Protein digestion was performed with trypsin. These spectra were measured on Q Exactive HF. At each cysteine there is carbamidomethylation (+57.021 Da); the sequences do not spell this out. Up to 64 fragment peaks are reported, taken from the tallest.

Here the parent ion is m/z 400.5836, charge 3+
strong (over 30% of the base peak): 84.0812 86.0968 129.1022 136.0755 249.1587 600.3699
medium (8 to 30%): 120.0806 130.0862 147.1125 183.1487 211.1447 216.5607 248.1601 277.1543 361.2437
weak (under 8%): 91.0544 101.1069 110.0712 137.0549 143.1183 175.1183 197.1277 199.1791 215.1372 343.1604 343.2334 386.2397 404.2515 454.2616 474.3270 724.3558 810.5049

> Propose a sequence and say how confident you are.
LYLPLPVKEK 99%

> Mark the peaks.
y_1 +K (147.1125); y_3 +KE (404.2515); y_7 (810.5049); b_2 +LY (277.1543); b_5 +LPL (600.3699); y_1-H2O (129.1022); y_1-NH3 (130.0862); y_3-H2O (386.2397); a_2 (249.1587); internal-LP-CO (183.1487); internal-PV (197.1277); internal-LP (211.1447); internal-PVKE (454.2616); immonium K-NH3 (84.0812); immonium L/I (86.0968); immonium K (101.1069); immonium Y (136.0755)